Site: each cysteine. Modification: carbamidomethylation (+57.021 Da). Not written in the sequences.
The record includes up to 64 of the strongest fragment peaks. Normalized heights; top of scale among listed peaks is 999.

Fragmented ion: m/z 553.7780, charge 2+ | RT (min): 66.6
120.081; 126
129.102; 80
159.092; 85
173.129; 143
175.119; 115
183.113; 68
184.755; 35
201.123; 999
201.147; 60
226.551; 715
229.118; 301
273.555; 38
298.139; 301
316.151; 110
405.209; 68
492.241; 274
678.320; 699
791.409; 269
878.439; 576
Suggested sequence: DLSLWSTER (confidence 99%)
Calculated monoisotopic mass: 1105.5404 Da; Explained intensity: 75%; Cleavages seen: 6 of 8; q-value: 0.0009; Precursor neutral mass: 1105.541 Da; Order not shown by the fragments: D1-L2, T7-E8
Fragment annotation:
* 159.09 = imm. W
* 175.12 = y1
* 201.12 = a2
* 229.12 = b2
* 298.14 = b3-H2O
* 316.15 = b3
* 405.21 = y3
* 492.24 = y4
* 678.32 = y5
* 791.41 = y6
* 878.44 = y7

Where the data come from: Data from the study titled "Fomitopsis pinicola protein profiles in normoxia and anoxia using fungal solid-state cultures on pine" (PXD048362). This sample is of Fomitopsis pinicola origin. The digestion used trypsin. Instrument: Orbitrap Exploris 480.